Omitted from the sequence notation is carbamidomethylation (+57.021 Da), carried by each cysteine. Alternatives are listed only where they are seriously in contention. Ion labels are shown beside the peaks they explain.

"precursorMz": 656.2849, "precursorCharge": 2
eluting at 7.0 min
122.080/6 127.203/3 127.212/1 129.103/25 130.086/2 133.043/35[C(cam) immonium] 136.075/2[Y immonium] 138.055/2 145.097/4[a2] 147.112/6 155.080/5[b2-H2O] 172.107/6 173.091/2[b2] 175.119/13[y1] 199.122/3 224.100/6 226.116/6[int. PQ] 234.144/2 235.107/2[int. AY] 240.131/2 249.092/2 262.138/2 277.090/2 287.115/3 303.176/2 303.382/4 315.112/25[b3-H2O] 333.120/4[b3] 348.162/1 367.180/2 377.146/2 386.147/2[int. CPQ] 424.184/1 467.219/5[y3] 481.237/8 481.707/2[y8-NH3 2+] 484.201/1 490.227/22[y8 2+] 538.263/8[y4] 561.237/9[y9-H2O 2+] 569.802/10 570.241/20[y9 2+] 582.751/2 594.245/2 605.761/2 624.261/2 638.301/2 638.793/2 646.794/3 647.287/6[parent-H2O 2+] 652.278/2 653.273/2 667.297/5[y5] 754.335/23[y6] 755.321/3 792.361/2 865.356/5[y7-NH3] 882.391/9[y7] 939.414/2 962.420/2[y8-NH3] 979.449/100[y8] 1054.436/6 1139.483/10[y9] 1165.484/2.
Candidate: ATCPQSEAYER
Certainty: 0.99
Mods: only the fixed ones | Elemental formula: C53H82N16O21S | Monoisotopic mass: 1310.5561 Da | Precursor mass error: -0.7 ppm | Intensity explained: 71% | Bond coverage: 8 of 10 | Source protein: Mucosa-associated lymphoid tissue lymphoma translocation protein 1 (MALT1, A0A2B4SGZ4) | Taxon: Stylophora pistillata | Precursor neutral mass: 1310.555 Da | Peptide ends: one end was not made by the enzyme

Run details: The peptides result from digestion with trypsin. Precursors were fragmented using HCD.